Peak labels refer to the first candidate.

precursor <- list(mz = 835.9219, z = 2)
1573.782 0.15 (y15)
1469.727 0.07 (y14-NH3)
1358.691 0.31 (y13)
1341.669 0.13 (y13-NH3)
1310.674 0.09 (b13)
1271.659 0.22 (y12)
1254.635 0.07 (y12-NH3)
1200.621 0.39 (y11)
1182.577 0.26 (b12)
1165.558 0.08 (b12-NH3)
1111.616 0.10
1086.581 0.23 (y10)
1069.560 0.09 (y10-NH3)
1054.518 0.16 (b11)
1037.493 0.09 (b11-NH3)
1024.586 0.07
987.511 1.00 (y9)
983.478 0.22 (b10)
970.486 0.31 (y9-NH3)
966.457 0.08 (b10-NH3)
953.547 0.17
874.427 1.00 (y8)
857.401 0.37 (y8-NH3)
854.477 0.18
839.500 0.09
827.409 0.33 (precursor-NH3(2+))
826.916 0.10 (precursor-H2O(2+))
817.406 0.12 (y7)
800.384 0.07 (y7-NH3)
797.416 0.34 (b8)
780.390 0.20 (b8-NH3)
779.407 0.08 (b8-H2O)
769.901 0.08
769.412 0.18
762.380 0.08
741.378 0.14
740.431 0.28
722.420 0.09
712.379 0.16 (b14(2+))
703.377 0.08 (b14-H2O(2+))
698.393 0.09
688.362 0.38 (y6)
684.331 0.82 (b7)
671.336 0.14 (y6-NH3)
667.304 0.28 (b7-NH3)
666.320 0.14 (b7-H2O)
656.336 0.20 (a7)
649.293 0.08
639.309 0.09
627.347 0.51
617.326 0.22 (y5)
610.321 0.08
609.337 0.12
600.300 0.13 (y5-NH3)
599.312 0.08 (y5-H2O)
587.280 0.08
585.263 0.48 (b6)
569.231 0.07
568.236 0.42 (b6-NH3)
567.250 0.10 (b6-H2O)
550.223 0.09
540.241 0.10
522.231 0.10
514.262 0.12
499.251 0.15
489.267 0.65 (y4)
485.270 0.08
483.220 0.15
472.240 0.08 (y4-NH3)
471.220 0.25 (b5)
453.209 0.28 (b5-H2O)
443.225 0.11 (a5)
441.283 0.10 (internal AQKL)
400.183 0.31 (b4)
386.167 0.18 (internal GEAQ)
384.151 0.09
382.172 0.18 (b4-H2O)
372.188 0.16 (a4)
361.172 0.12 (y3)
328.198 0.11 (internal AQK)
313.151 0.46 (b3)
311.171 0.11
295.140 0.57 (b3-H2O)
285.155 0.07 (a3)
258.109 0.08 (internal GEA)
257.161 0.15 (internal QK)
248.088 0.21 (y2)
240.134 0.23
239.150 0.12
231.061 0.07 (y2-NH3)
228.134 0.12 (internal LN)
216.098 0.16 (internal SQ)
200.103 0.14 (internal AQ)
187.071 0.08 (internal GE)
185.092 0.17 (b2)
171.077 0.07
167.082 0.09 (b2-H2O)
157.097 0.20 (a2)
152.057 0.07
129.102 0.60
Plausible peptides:
#1 PSQSANVLGEAQKLND [0.99]
Formula: C69H115N21O27
Monoisotopic mass: 1669.8271 Da
Precursor mass error: +1.3 ppm
Backbone bonds with an ion: 14 of 15
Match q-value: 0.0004
Source protein: Immunoglobulin G-binding protein A (spa, P38507)
Organism: Staphylococcus aureus
Neutral mass: 1669.829 Da
Order taken from the database: N15-D16

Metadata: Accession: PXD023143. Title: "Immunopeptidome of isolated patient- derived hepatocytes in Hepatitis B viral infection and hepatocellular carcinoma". The origin of the sample is Homo sapiens. Recorded for this sample: extract: HLA-I bound peptides (immunoprecipitation). Proteolytic digestion was not part of the sample preparation. MS instrument: Orbitrap Fusion Lumos | fragmentation: HCD.